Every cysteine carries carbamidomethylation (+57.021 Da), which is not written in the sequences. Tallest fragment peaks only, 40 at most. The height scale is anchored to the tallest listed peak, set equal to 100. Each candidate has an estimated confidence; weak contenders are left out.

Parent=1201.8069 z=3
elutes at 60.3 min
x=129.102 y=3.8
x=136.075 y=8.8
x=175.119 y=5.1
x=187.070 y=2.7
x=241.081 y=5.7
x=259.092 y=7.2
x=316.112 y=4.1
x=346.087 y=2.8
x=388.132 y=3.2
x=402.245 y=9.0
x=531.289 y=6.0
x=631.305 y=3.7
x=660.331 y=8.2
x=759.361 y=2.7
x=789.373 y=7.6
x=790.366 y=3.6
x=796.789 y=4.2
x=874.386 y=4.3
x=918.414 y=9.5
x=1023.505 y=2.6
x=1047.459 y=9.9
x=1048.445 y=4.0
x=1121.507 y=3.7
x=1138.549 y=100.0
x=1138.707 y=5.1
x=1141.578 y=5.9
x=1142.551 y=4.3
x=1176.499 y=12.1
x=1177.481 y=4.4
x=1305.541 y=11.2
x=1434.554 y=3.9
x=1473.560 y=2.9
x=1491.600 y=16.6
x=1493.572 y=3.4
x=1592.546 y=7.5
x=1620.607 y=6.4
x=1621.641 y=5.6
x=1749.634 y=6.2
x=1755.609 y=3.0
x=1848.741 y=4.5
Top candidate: MKEEIQDEEDDDDYVEEGEEEEEEEEGGLR - confident
Formula: C144H215N35O71S; Source protein: Acidic leucine-rich nuclear phosphoprotein 32 family member E (ANP32E, Q9BTT0); Residues: 222-251; Stretches of unproven order: M1-I5, E8-D13, V15-E17, G18-E19, G27-L29
Marked peaks:
x=129.102 y=3.8 none
x=136.075 y=8.8 immonium Y
x=175.119 y=5.1 y1
x=187.070 y=2.7 none
x=241.081 y=5.7 none
x=259.092 y=7.2 none
x=316.112 y=4.1 internal-EEG
x=346.087 y=2.8 internal-DDD
x=388.132 y=3.2 internal-EEE
x=402.245 y=9.0 y4
x=531.289 y=6.0 y5
x=631.305 y=3.7 b5
x=660.331 y=8.2 y6
x=759.361 y=2.7 b6
x=789.373 y=7.6 y7
x=790.366 y=3.6 none
x=796.789 y=4.2 b13²⁺
x=874.386 y=4.3 b7
x=918.414 y=9.5 y8
x=1023.505 y=2.6 none
x=1047.459 y=9.9 y9
x=1048.445 y=4.0 none
x=1121.507 y=3.7 none
x=1138.549 y=100.0 none
x=1138.707 y=5.1 none
x=1141.578 y=5.9 none
x=1142.551 y=4.3 none
x=1176.499 y=12.1 y10
x=1177.481 y=4.4 none
x=1305.541 y=11.2 y11
x=1434.554 y=3.9 none
x=1473.560 y=2.9 none
x=1491.600 y=16.6 y13
x=1493.572 y=3.4 none
x=1592.546 y=7.5 none
x=1620.607 y=6.4 none
x=1621.641 y=5.6 none
x=1749.634 y=6.2 none
x=1755.609 y=3.0 none
x=1848.741 y=4.5 y16

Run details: This one is from Homo sapiens. Sample details: clinical group: histologically normal; time: adult; material: B cells; extract: basic reversed-phase peptide fractionation; method: basic reversed-phase fractionation, LTQ Orbitrap Elite; fraction: 08. How were the ions fragmented? By HCD.